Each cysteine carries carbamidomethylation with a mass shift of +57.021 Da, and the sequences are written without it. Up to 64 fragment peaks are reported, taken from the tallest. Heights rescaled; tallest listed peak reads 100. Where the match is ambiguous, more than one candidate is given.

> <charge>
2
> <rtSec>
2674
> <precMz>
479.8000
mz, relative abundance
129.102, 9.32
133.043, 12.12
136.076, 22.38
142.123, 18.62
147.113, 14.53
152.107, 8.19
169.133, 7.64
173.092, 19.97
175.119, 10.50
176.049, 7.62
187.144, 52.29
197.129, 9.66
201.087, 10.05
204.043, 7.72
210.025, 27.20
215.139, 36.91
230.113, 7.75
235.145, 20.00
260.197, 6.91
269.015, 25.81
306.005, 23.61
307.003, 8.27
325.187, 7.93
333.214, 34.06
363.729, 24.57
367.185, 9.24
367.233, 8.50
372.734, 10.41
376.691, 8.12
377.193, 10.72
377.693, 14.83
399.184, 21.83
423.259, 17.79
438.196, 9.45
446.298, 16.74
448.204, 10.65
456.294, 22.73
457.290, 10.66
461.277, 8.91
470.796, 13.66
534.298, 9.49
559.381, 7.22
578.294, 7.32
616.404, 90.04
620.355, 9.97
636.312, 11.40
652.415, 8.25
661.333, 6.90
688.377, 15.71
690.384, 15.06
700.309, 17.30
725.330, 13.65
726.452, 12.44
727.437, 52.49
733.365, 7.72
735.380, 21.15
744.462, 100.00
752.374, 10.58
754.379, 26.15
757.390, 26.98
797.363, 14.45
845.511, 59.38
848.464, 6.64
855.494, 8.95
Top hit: LTQGLISVK (secure, 99%)
Monoisotopic mass: 957.5859 Da | Bond coverage: 7 of 8 | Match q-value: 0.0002 | Protein match: Ribonuclease J (rnj, A0A916NUC2) | Taxon: Dehalococcoides mccartyi | Measured neutral mass: 957.585 Da | Order not shown by the fragments: S7-V8
Ion assignments:
  147.113 y1
  333.214 y3
  446.298 y4
  559.381 y5
  616.404 y6
  744.462 y7
  372.734 y7^2
  845.511 y8
  423.259 y8^2
  215.139 b2
  129.102 y1-H2O
  726.452 y7-H2O
  727.437 y7-NH3
  363.729 y7-H2O^2
  197.129 b2-H2O
  325.187 b3-H2O
  187.144 a2
  470.796 p-H2O^2
  230.113 internal TQ

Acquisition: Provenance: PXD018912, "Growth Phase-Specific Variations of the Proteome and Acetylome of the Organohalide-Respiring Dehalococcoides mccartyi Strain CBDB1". Origin (species): Dehalococcoides mccartyi CBDB1. Digestion enzyme: trypsin.